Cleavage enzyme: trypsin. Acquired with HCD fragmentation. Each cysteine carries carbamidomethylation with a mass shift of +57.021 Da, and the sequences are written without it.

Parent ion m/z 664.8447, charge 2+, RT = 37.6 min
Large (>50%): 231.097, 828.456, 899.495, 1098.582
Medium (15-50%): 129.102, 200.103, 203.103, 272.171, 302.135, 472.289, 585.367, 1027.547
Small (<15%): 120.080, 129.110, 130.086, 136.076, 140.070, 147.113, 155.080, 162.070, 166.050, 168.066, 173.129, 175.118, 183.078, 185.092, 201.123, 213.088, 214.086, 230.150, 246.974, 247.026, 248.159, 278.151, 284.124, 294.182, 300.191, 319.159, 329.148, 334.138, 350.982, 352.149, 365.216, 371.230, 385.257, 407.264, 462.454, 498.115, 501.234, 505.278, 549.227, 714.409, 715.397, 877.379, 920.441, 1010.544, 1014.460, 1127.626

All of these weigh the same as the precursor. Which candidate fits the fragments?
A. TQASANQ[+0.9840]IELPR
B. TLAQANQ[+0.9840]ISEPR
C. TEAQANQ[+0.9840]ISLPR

C, TEAQANQ[+0.9840]ISLPR. Number of matched b and y ions: 3 for A, 2 for B and 13 for C.

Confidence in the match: probable
Runners-up: TEAQAN[+0.9840]QISLPR, outside chance
Peaks accounted for (first sequence): 175.118 (y1), 272.171 (y2), 385.257 (y3), 472.289 (y4), 585.367 (y5), 714.409 (y6), 828.456 (y7), 899.495 (y8), 1027.547 (y9), 1098.582 (y10), 231.097 (b2), 302.135 (b3), 501.234 (b5), 1010.544 (y9-NH3), 505.278 (y9-H2O^2), 213.088 (b2-H2O), 284.124 (b3-H2O), 203.103 (a2), 173.129 (int IS-CO), 200.103 (int AQ), 201.123 (int IS), 329.148 (int EAQ)